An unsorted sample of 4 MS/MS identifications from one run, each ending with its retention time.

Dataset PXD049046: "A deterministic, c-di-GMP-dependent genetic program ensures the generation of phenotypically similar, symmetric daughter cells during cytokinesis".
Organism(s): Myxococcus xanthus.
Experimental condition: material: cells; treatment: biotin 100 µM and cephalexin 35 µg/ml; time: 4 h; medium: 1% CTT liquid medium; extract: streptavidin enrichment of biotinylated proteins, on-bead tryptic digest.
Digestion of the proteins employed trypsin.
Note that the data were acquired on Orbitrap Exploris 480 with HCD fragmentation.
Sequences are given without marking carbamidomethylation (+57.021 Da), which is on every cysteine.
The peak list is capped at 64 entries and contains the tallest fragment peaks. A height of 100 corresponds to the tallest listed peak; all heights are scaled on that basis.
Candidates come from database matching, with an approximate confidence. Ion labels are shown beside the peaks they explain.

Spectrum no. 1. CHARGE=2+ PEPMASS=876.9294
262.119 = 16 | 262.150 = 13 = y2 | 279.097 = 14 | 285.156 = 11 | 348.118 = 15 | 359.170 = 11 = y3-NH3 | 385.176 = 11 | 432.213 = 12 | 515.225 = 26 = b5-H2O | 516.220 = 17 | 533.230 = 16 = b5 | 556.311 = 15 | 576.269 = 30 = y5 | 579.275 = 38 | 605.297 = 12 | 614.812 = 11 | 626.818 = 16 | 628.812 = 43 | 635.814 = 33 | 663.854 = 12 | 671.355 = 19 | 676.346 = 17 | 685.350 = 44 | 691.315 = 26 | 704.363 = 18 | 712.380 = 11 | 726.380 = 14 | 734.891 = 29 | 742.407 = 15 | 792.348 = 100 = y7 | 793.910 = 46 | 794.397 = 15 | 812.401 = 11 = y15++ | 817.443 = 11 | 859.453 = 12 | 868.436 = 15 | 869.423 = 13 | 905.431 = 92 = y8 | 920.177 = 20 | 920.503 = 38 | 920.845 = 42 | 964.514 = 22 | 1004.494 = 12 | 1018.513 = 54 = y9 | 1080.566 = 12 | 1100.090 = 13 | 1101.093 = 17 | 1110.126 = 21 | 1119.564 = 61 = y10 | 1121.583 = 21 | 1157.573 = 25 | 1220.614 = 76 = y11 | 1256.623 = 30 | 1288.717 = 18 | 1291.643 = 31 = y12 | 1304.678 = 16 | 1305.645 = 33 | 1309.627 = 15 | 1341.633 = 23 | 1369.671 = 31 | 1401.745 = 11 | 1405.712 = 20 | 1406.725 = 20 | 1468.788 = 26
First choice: EAFNATTLITDAENSR
How sure: 0.90
tR = 29.4 min

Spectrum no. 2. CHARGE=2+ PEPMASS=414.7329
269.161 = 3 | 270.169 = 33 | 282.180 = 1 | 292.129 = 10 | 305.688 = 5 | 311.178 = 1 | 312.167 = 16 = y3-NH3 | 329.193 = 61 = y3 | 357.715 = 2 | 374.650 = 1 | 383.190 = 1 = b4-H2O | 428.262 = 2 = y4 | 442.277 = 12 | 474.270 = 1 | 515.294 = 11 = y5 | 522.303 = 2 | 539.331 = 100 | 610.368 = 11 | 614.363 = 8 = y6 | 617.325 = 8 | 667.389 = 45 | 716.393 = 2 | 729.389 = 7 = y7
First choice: VDVSVPGR
How sure: 0.99
Likely interfering peptide: YGAPLPGR (2+, m/z 415.73): b3 292.129, y4 442.277, y5 539.331, y6 610.368, y7 667.389
tR = 13.5 min

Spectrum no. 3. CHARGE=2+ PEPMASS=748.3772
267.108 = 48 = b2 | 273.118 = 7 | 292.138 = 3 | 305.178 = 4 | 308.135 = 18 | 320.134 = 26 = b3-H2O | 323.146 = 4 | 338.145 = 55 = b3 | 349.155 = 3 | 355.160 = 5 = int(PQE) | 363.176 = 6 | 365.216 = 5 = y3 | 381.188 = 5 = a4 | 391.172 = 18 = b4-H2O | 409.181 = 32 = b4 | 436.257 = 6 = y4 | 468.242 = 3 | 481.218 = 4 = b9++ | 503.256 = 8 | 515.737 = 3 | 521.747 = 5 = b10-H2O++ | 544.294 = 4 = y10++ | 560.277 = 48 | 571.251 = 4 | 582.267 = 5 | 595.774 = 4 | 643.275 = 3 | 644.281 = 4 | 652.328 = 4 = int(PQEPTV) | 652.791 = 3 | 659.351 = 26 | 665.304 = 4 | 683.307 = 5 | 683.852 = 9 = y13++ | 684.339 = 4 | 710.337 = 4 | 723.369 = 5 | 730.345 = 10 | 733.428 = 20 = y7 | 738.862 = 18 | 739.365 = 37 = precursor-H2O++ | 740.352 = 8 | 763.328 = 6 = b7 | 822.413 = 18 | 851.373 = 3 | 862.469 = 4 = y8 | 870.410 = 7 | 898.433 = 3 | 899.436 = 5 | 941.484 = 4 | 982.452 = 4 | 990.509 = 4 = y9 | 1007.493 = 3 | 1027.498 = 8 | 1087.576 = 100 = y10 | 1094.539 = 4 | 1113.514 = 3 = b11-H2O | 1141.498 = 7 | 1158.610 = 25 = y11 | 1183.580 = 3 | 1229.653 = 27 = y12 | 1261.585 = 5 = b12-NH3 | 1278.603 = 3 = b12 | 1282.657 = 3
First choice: EHAAPQEPTVAFAK
How sure: 0.99
tR = 15.9 min

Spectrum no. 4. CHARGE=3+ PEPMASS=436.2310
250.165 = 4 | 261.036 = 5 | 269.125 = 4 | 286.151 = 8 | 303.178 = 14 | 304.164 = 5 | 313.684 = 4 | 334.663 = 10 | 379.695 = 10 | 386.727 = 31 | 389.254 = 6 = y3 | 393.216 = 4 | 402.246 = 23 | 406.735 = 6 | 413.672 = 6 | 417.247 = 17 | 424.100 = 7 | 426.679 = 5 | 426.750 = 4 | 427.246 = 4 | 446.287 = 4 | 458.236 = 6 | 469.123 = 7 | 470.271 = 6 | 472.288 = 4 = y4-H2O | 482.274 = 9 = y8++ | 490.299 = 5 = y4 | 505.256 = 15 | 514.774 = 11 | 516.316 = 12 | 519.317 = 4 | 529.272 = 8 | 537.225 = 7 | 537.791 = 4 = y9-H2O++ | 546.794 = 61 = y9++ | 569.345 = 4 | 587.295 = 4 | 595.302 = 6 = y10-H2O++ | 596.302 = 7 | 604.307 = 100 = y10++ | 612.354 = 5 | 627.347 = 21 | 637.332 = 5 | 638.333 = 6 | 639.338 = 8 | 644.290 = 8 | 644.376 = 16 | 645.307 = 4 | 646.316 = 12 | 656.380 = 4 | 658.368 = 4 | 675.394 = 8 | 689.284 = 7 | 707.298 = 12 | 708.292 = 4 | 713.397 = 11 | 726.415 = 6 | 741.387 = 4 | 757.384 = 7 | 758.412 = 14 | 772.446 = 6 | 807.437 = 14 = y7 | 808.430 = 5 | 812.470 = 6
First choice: VDERPGYTTIR
How sure: 0.99
tR = 12.3 min